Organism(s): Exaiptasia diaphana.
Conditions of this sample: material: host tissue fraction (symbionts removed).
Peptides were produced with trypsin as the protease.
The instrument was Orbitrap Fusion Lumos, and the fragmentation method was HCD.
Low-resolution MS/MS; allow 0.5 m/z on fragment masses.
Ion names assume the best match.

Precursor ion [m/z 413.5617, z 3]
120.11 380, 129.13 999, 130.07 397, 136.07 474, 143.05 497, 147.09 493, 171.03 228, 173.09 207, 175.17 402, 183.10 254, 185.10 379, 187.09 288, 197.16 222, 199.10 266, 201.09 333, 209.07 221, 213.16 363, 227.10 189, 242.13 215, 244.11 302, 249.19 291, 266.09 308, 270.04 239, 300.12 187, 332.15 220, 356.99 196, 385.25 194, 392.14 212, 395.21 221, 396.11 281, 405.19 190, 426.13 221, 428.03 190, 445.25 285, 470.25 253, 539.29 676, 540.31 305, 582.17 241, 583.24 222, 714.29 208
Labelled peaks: 147.09 (y1 +K), 332.15 (y3 +NA), 445.25 (y4 +I), 714.29 (y7 +GLV), 266.09 (b2 +AH[+57.0215]), 426.13 (b3 +C[+57.0215]), 582.17 (b5 +VG), 129.13 (y1-18)
Peptide call: AH[+57.0215]C[+57.0215]VGLVINAK
ID confidence: 0.55
Lower-ranked matches: [+57.0215]-AHC[+57.0215]VGLVINAK (0.30)
Protein match: Interferon-induced protein 44-like (A0A913Y6I4)
Protein positions: 166-176
Protein's organism: Exaiptasia diaphana
Observed mass: 1237.663 Da